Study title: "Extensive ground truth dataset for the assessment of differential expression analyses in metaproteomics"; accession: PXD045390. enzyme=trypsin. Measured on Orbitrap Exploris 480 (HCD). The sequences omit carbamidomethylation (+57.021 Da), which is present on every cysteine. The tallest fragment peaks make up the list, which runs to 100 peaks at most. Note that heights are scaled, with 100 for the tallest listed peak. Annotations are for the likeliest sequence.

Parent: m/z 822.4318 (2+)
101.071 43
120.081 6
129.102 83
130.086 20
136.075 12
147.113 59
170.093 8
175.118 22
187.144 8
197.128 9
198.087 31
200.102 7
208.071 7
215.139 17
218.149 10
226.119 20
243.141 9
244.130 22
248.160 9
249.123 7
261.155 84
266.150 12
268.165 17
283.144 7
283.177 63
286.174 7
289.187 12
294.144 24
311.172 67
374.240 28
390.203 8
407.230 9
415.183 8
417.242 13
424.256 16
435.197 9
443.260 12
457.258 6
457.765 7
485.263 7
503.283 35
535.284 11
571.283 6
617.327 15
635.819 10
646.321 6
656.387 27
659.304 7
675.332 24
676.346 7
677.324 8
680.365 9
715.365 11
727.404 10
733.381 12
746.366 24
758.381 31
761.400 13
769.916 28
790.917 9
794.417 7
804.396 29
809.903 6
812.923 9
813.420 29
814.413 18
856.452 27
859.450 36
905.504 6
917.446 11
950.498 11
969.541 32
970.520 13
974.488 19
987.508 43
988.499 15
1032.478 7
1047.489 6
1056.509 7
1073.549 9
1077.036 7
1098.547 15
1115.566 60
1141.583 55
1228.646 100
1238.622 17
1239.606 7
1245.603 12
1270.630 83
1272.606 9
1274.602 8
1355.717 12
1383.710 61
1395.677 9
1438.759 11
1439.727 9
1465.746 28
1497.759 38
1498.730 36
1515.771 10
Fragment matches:
y1-H2O 129.10
y1-NH3 130.09
y1 147.11
a2 187.14
b2-H2O 197.13
b2 215.14
y2-NH3 244.13
y2 261.16
b3-H2O 268.17
b3 286.17
y3 374.24
int DEIG 415.18
b9++ 485.26
y4 503.28
b12++ 635.82
y6 675.33
y13++ 715.37
b7 727.40
precursor-H2O++ 813.42
b8 856.45
y8 917.45
b9 969.54
y9 1032.48
b11 1141.58
y11 1245.60
b12 1270.63
a13 1355.72
b13 1383.71
b14 1497.76
First choice: LTALGRDEIGDELNK - confident
Modified residues: none | Monoisotopic mass: 1642.8526 Da | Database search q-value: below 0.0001